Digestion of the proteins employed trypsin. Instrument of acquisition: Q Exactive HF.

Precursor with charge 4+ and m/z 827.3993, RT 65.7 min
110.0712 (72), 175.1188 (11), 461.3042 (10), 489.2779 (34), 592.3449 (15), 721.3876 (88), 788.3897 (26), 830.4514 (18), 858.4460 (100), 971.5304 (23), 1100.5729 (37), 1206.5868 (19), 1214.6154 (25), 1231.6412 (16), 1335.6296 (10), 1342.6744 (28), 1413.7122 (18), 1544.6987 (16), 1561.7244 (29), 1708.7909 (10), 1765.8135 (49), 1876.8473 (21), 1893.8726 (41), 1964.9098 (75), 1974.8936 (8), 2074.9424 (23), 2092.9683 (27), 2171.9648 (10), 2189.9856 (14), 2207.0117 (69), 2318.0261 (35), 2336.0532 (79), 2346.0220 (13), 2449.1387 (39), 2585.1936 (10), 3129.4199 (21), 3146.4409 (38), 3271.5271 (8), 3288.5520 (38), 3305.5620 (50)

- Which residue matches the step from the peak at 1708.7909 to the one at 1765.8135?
  Observed 57.0226, residue mass 57.0215, matched to glycine (G).

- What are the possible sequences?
  (tmtpro)-GVMEHLENQAQGFPEEFRDSPDVTNR 0.99

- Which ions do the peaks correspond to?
  imm. H = 110.0712, y_1 = 175.1188, b_2 = 461.3042, y_4 = 489.2779, b_3 = 592.3449, b_4 = 721.3876, y_7 = 788.3897, a_5 = 830.4514, b_5 = 858.4460, b_6 = 971.5304, b_7 = 1100.5729, y_10 = 1206.5868, b_8 = 1214.6154, y_11 = 1335.6296, b_9 = 1342.6744, b_10 = 1413.7122, y_13-NH3 = 1544.6987, y_13 = 1561.7244, y_14 = 1708.7909, y_15 = 1765.8135, y_16-NH3 = 1876.8473, y_16 = 1893.8726, y_17 = 1964.9098, y_18-H2O = 2074.9424, y_18 = 2092.9683, y_19-NH3 = 2189.9856, y_19 = 2207.0117, y_20-H2O = 2318.0261, y_20 = 2336.0532, y_21 = 2449.1387

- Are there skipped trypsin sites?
  1 found, after R18.

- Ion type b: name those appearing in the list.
  b2, b3, b4, b5, b6, b7, b8, b9 and b10.